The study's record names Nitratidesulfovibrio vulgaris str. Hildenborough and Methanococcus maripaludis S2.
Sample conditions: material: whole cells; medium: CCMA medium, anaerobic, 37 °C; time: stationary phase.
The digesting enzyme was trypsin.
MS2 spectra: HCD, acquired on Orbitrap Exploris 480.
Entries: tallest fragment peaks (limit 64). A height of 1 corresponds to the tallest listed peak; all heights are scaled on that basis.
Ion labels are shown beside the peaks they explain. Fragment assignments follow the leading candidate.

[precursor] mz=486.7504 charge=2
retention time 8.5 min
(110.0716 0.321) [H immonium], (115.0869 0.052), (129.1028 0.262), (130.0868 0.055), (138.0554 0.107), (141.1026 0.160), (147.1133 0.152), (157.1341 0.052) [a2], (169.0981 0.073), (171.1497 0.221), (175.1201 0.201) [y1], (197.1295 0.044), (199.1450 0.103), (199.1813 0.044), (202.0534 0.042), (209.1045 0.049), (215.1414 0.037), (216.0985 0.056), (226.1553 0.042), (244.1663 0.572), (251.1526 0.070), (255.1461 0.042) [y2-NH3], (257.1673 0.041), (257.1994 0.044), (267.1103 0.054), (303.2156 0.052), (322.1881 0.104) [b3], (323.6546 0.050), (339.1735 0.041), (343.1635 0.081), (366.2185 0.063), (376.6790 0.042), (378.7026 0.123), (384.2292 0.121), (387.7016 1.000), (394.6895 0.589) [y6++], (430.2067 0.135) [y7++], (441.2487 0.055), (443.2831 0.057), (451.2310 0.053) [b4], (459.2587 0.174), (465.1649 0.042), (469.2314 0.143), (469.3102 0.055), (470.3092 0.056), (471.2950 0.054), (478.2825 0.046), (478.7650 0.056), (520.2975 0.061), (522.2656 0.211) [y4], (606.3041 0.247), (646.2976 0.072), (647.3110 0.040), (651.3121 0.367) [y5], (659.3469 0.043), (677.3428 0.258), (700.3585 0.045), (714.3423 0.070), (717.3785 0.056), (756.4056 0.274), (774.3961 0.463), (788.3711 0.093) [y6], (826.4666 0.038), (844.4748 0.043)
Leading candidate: LAHEYSPR
Confidence: 99%
Alternatives: nothing close
Modified residues: none
Molecular formula: C43H65N13O13
Theoretical neutral mass: 971.4825 Da
Mass error: +3.9 ppm
Cleavages seen: 5 of 7
Neutral mass: 971.486 Da
Stretches of unproven order: Y5-P7